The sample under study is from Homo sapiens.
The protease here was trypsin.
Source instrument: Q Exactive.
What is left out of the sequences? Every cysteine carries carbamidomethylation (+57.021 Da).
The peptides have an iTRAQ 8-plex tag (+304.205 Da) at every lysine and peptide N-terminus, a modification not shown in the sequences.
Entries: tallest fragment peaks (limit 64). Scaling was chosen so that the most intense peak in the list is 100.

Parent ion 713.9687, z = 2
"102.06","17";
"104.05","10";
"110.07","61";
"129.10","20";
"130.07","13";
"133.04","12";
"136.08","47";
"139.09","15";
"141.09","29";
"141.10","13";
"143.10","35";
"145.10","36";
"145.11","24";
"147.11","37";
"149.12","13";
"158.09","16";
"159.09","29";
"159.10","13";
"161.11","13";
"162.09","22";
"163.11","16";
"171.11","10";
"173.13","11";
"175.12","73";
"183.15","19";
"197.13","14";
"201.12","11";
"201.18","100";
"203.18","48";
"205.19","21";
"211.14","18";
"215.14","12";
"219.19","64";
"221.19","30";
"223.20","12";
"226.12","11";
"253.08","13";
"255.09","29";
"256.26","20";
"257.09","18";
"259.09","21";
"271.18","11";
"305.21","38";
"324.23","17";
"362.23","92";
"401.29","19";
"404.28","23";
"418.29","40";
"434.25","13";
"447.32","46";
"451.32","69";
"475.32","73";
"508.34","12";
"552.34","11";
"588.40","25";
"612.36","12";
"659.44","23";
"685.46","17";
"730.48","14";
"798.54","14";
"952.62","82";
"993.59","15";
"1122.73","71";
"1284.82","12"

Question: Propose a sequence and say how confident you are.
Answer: {"GLPILVELLR": "almost certain, 99%"}

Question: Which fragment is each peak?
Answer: y_1 at 175.12, y_3 at 401.29, y_8 at 952.62, b_1 at 362.23, b_2 at 475.32, b_4 at 685.46, b_5 at 798.54, y_1-NH3 at 158.09, y_2-NH3 at 271.18, y_5-NH3 at 612.36, a_2 at 447.32, immonium E at 102.06, tag ion at 305.21

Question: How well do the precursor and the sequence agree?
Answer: Using the theoretical m/z of 713.9686, one obtains an error of +0.2 ppm.